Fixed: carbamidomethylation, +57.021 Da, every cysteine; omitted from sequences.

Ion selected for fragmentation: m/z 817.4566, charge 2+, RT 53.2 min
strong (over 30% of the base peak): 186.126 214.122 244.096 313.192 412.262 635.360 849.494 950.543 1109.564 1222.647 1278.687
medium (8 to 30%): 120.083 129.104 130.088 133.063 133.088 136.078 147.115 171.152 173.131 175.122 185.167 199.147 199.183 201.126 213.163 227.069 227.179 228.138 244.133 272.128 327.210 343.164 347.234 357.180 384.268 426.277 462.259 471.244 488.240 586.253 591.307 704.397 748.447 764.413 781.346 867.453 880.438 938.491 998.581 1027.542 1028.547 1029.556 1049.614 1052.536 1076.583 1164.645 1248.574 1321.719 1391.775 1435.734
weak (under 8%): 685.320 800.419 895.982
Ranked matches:
  VVNVIGNAYLEDTVK, near certain
Chemical formula: C73H120N18O24
Matched intensity: 33%
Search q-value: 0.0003
From protein: DNA-directed RNA polymerase subunit beta (rpoB, A0A1D2JV75)
Residues: 358-372
Residues whose order the peaks leave open: T13-V14
Ion assignments:
- 129.104: y1-H2O
- 130.088: y1-NH3
- 136.078: imm(Y)
- 147.115: y1
- 171.152: a2
- 199.147: b2
- 313.192: b3
- 347.234: y3
- 384.268: a4
- 412.262: b4
- 426.277: int(VNVI)
- 462.259: y4
- 591.307: y5
- 704.397: y6
- 867.453: y7
- 938.491: y8
- 1052.536: y9
- 1109.564: y10
- 1222.647: y11
- 1321.719: y12
Likely also present: DQLNDVTTLPYSIR (2+), giving y1 175.122, b2 244.096, b3 357.180, b5 586.253, y5 635.360, b6 685.320, y6 748.447, y7 849.494, y8 950.543, y9 1049.614, y10 1164.645, y11 1278.687, y12 1391.775

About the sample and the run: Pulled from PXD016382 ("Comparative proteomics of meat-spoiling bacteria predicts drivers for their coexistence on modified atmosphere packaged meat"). Proteins were cut into peptides with trypsin. Setup: Q Exactive HF-X, HCD.